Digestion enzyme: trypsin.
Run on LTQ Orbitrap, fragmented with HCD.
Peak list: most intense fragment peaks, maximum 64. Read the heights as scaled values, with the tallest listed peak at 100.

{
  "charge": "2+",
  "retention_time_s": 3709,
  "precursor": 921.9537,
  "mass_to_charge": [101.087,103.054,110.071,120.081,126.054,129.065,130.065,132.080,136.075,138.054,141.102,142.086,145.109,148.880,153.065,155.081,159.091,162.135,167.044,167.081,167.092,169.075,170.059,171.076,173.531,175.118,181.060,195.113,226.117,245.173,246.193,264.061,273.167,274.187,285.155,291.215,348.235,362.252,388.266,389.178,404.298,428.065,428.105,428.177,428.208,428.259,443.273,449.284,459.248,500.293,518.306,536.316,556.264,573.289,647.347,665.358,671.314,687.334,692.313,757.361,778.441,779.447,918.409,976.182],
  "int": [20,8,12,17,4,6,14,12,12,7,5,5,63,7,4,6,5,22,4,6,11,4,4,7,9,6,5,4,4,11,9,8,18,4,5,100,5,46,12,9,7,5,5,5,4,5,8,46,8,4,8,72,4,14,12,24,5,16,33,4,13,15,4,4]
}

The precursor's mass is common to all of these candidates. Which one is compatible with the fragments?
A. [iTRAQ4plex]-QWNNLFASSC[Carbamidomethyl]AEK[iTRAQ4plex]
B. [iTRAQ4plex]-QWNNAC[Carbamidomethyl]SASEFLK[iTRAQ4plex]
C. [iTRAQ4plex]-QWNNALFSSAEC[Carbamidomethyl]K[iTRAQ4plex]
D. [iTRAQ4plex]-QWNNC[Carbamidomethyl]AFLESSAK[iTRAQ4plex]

Final answer: D, [iTRAQ4plex]-QWNNC[Carbamidomethyl]AFLESSAK[iTRAQ4plex].

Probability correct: 99%
Ions assigned: immonium F at 120.081 | intact tag at 145.109 | immonium W at 159.091 | a(1) at 245.173 | b(1) at 273.167 | y(1)-17 at 274.187 | y(1) at 291.215 | y(2) at 362.252 | y(3) at 449.284 | b(2) at 459.248 | y(4)-18 at 518.306 | y(4) at 536.316 | b(3)-17 at 556.264 | b(3) at 573.289 | y(5)-18 at 647.347 | y(5) at 665.358 | b(4) at 687.334 | y(6) at 778.441 | b(6) at 918.409